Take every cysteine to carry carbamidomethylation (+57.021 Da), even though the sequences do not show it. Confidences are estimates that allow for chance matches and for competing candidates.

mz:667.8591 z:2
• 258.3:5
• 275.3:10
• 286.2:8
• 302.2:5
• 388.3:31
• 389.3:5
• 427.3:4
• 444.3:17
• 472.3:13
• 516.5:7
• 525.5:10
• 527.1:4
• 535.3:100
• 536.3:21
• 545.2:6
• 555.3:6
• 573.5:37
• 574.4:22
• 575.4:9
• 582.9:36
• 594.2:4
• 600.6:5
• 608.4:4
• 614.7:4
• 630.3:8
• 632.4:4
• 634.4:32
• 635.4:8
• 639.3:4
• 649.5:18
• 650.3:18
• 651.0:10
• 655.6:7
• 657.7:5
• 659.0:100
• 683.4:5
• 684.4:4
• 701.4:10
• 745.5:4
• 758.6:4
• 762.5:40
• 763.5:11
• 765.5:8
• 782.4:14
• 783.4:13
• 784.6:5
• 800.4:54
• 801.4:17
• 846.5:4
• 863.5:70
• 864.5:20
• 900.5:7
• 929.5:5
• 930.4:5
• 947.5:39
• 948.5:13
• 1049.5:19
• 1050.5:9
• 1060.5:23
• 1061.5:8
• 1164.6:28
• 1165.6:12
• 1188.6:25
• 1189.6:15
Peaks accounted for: 275.3 (y2 +QK); 388.3 (y3 +L); 535.3 (y4 +F); 634.4 (y5 +V); 762.5 (y6 +Q); 863.5 (y7 +T); 1049.5 (y8 +W); 525.5 (y8++); 1164.6 (y9 +D); 582.9 (y9++); 639.3 (y10++ +I); 286.2 (b3 +GID); 472.3 (b4 +W); 701.4 (b6 +TQ); 800.4 (b7 +V); 947.5 (b8 +F); 1060.5 (b9 +L); 1188.6 (b10 +Q); 745.5 (y6-NH3); 846.5 (y7-NH3); 555.3 (b5-H2O); 683.4 (b6-H2O); 782.4 (b7-H2O); 929.5 (b8-H2O); 444.3 (a4); 545.2 (a5); 659.0 (p-H2O++); 389.3 (y3 isotope); 536.3 (y4 isotope); 635.4 (y5 isotope); 763.5 (y6 isotope); 801.4 (b7 isotope); 864.5 (y7 isotope); 948.5 (b8 isotope); 1050.5 (y8 isotope); 1061.5 (b9 isotope); 1165.6 (y9 isotope); 1189.6 (b10 isotope)
Ranking:
1. GIDWTQVFLQK, secure, 99%
Theoretical neutral mass: 1333.7030 Da; Intensity explained: 79%; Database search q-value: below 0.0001; Neutral mass: 1333.704 Da; Stretches of unproven order: none

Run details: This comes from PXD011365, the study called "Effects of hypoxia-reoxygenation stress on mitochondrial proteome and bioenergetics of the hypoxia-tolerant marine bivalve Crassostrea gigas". Sample: Magallana gigas. Recorded for this sample: material: gill mitochondria; extract: phosphoprotein-enriched mitochondrial proteins. The protease used was trypsin. Fragment m/z values are accurate only to about 0.5.